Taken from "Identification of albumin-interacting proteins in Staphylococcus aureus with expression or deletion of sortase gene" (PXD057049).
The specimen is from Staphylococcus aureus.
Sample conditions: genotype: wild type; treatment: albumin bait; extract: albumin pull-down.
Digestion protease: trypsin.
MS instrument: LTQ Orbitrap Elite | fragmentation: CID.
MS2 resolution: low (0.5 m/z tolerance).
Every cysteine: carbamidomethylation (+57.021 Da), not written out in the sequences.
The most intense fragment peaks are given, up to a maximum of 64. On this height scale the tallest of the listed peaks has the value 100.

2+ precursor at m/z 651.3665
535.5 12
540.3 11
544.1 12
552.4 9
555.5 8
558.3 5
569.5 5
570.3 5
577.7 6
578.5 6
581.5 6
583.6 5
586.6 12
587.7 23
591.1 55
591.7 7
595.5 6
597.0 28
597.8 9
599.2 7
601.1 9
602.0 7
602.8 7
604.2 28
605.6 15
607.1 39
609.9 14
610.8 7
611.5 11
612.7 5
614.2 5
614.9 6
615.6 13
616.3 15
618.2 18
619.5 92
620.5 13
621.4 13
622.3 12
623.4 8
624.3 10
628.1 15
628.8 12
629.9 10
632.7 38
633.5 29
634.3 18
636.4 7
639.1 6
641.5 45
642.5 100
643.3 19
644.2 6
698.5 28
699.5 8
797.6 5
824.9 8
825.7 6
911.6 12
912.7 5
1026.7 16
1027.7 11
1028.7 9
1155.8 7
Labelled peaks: y6 = 698.5 | y7 = 797.6 | y8 = 911.6 | y9 = 1026.7 | b5 = 604.2 | b10 = 1155.8 | p-H2O(2+) = 642.5 | y6 isotope = 699.5 | y8 isotope = 912.7
Candidate sequences:
- M[Oxidation]KDNVPLNVKK: confident, 99%
Formula: C56H100N16O17S
Calculated mass: 1300.7173 Da
Intensity explained: 21%
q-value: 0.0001
Protein match: tRNA-2-methylthio-N(6)-dimethylallyladenosine synthase (miaB, Q99UI1)
Taxon: Staphylococcus aureus
Neutral mass: 1300.718 Da